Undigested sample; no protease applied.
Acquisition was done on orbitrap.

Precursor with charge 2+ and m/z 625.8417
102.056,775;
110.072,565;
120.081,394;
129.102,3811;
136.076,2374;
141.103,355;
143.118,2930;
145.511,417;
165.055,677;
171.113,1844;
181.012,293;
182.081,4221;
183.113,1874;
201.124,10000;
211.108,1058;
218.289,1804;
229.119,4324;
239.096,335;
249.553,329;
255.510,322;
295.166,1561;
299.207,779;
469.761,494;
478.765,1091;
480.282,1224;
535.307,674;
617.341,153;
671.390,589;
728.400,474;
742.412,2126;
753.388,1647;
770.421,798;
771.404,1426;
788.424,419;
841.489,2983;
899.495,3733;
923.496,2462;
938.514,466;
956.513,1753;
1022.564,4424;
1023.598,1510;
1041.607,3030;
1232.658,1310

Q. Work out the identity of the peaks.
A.
| m/z | ion |
|---|---|
| 201.124 | a2+ |
| 1022.564 | y9+ |
| 229.119 | b2+ |
| 182.081 | y1+ |
| 899.495 | b8+ |
| 143.118 | GL-CO internal |
| 923.496 | y8+ |
| 136.076 | immonium Y |
| 171.113 | GL internal |
| 956.513 | b9+ |
| 753.388 | b7-H2O+ |
| 295.166 | y2+ |
| 771.404 | b7+ |
| 480.282 | y4+ |
| 478.765 | b9++ |
| 211.108 | b2-H2O+ |
| 299.207 | KGL internal |
| 102.056 | a1+ |
| 535.307 | b10++ |
| 469.761 | b9-H2O++ |
| 938.514 | b9-H2O+ |

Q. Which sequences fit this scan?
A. EVVSRAEKGLY - 0.99